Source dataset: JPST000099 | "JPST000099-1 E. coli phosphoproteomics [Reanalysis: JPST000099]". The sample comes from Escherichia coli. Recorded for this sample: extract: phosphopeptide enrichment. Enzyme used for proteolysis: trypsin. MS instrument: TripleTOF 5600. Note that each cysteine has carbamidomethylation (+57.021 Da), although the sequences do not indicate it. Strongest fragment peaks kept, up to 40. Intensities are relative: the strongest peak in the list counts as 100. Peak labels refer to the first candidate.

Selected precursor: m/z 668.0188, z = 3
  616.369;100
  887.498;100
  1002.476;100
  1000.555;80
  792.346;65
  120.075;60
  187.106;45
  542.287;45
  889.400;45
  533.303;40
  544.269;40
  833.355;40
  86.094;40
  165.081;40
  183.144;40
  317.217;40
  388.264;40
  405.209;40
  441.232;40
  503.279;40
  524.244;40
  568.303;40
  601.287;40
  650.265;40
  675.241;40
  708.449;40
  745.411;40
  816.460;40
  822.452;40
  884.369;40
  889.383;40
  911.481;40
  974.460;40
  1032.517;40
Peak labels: [(86.094, "L/I immonium"), (187.106, "y2-NH3"), (317.217, "y3"), (503.279, "y5"), (616.369, "y6"), (745.411, "y7"), (792.346, "b8"), (816.460, "y8"), (887.498, "y9"), (889.383, "b9"), (1000.555, "y10"), (1002.476, "b10")]
Top candidate: FADVACAGPLLAAELDALGK (good)
Modifications: only the fixed ones
Formula: C89H144N22O28S
Precursor error: +5.2 ppm
Share of listed intensity explained: 44%
Backbone bonds with an ion: 9 of 19
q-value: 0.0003
Protein match: Phosphoglycerate kinase (pgk, Q8XD03)
Position in protein: 157-176
Protein's organism: Escherichia coli
Observed mass: 2001.035 Da